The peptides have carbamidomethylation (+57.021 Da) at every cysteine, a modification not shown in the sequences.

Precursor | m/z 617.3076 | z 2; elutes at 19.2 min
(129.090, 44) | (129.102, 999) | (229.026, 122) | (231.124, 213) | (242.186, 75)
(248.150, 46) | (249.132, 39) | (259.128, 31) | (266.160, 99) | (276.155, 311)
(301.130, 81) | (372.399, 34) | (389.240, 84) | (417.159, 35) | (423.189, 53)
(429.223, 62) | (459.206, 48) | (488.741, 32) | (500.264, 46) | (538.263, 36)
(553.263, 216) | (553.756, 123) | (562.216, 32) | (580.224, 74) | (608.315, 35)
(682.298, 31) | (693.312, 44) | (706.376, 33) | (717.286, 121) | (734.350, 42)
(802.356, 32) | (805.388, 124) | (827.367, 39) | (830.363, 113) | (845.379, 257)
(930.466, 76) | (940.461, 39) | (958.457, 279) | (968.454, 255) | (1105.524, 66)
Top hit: KHYASEEIKE - 99%
Chemical formula: C54H84N14O19
Theoretical neutral mass: 1232.6037 Da
Precursor mass error: -2.5 ppm
Explained intensity: 54%
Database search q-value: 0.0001
Organism: Homo sapiens
Precursor neutral mass: 1232.601 Da
Peak identities: y2 = 276.16, b8 = 958.46, b7 = 845.38, y8 = 968.45, y9(2+) = 553.26, y7 = 805.39, b2 = 266.16, y3 = 389.24, HY internal = 301.13, a8 = 930.47, IK internal = 242.19, y9 = 1105.52, b3 = 429.22, b7(2+) = 423.19, SEEI internal = 459.21, b2-H2O = 248.15, b4 = 500.26, y6 = 734.35, b8-H2O = 940.46, b7-H2O = 827.37, b2-NH3 = 249.13, parent-H2O(2+) = 608.32, ASEE internal = 417.16, y2-NH3 = 259.13

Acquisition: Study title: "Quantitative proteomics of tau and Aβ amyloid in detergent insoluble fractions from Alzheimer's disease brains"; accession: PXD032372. The sample was sourced from Homo sapiens. Conditions of this sample: material: frontal cortex; clinical group: Alzheimer's disease. Protease: Lys-N. The instrument was Orbitrap Eclipse, and the fragmentation method was HCD.